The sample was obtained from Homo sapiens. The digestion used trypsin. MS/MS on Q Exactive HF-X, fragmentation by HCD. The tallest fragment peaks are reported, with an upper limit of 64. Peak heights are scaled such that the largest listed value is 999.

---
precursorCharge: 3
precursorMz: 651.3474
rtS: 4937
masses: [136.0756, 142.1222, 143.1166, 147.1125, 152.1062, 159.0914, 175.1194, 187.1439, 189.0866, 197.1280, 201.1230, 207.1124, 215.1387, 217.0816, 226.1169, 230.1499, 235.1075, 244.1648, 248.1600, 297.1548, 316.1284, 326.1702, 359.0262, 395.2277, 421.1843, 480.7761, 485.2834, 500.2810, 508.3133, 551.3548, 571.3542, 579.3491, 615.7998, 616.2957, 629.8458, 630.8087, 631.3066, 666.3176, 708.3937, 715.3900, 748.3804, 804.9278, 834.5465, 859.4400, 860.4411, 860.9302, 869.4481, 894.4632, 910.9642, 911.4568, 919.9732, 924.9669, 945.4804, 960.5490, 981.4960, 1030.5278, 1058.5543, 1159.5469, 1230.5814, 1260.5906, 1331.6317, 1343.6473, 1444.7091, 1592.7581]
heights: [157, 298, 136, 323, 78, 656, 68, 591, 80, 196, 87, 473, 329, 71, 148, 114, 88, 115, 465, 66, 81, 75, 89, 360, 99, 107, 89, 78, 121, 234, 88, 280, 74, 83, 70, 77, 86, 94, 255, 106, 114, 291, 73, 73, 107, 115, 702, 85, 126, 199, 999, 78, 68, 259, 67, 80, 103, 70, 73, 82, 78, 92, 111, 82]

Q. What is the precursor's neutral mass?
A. Take the m/z, subtract 1.00728, multiply what remains by 3, and you get 1951.020 Da.

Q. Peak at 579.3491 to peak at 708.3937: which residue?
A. Subtraction gives 129.0446, which matches the residue mass of glutamate (E) (129.0426).

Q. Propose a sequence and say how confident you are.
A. ITELRPFNSWEALFTK
ID confidence: 99%
Runners-up: nothing close

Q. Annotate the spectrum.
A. 919.9732 -> y15^2, 869.4481 -> y14^2, 159.0914 -> W immonium, 187.1439 -> a2, 248.1600 -> y2, 395.2277 -> y3, 215.1387 -> b2, 147.1125 -> y1, 804.9278 -> y13^2, 579.3491 -> y5, 708.3937 -> y6, 911.4568 -> y15-NH3^2, 197.1280 -> b2-H2O, 910.9642 -> y15-H2O^2, 508.3133 -> y4, 860.9302 -> y14-NH3^2, 230.1499 -> y2-H2O, 748.3804 -> y12^2, 1444.7091 -> b12, 860.4411 -> y14-H2O^2, 1058.5543 -> b9, 894.4632 -> y7, 316.1284 -> internal WE, 500.2810 -> internal TELR, 326.1702 -> b3-H2O, 981.4960 -> y8